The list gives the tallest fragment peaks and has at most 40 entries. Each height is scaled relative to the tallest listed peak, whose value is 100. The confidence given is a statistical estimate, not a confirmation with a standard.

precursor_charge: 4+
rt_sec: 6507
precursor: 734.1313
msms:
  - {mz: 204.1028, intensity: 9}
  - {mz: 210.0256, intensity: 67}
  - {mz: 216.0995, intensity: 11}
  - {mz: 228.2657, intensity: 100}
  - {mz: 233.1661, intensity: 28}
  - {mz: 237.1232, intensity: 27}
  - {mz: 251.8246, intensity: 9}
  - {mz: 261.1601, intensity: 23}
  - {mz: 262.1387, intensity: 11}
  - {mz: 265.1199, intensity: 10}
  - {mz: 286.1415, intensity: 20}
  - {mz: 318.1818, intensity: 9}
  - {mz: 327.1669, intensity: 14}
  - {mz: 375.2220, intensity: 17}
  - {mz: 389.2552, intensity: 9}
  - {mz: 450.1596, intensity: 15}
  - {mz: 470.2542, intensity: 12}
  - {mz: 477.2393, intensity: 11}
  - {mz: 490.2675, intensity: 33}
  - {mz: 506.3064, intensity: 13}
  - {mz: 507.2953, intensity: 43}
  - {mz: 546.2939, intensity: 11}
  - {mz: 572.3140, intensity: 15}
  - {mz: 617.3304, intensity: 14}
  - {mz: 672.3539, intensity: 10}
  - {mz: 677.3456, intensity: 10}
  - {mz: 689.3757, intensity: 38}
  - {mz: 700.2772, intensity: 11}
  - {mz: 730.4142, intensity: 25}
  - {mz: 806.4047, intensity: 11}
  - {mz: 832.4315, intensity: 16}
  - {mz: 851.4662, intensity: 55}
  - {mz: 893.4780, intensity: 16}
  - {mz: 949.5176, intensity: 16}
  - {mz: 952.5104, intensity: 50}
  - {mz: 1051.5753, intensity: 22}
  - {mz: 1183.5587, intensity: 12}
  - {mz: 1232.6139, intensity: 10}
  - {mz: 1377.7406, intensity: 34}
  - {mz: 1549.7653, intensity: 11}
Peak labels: 262.1387 -> y2 +DK, 375.2220 -> y3 +I, 851.4662 -> y7, 952.5104 -> y8 +T, 1051.5753 -> y9 +V, 1377.7406 -> y12 +PTQ, 689.3757 -> y12 2+, 261.1601 -> b2 +LF, 318.1818 -> b3 +G, 546.2939 -> b5 +VE, 730.4142 -> b7 +LA, 893.4780 -> b8 +Y, 233.1661 -> a2, 237.1232 -> int(TY-CO), 265.1199 -> int(TY), 286.1415 -> int(GVE), 327.1669 -> int(PTQ), 450.1596 -> int(YDGN)
Candidate: LFGVELAYLTYDGNPTQVTPEHIIDK [fairly confident, 90%]
Modifications: none; Formula: C135H205N31O42; Backbone bonds with an ion: 11 of 25; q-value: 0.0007; Neutral mass: 2932.496 Da

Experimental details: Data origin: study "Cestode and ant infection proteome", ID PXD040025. The sample under study is from Temnothorax nylanderi. Digest: trypsin. Spectra were recorded on Q Exactive HF using HCD fragmentation.